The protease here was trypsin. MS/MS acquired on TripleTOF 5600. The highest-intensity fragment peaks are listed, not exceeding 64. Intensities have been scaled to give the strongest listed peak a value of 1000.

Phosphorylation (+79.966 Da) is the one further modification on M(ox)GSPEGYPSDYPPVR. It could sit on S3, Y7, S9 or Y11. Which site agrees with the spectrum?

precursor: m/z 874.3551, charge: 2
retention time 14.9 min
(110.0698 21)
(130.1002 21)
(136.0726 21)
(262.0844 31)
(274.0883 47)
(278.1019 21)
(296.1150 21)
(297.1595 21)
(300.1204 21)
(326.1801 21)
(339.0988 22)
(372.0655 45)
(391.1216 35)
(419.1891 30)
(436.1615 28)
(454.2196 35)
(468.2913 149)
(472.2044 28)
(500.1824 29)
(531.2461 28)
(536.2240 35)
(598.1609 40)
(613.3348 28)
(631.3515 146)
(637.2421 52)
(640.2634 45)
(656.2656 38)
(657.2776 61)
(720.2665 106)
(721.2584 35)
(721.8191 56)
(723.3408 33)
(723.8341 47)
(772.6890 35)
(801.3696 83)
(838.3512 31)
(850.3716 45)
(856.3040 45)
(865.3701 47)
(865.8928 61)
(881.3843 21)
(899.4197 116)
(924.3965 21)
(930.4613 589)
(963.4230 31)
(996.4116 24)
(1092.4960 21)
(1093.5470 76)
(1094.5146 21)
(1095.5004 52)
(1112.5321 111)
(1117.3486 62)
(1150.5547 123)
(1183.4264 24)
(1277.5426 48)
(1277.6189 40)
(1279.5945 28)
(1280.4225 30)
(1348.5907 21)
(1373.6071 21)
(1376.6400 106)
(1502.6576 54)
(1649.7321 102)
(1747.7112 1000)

S3 accounts for y9 at 1093.5470, y10 at 1150.5547 and y12 at 1376.6400, which Y7 cannot do. Ion evidence (y8 at 930.4613, y10 at 1150.5547 and y12 at 1376.6400) fits S3, not S9. The evidence from y5 at 631.3515, y8 at 930.4613 and y10 at 1150.5547 fits S3 and not Y11. The site is S3, that is, M(ox)GS(ph)PEGYPSDYPPVR.

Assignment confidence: confident
What each peak is: b3-H3PO4 274.0883, PSD internal 300.1204, b3 372.0655, y4 468.2913, b5-H3PO4 500.1824, b5 598.1609, y5 631.3515, b7-H3PO4 720.2665, y13-H3PO4^2+ 723.3408, y8 930.4613, y9 1093.5470, b10 1117.3486, y10 1150.5547, y11 1279.5945, b11 1280.4225, y12 1376.6400, precursor 1747.7112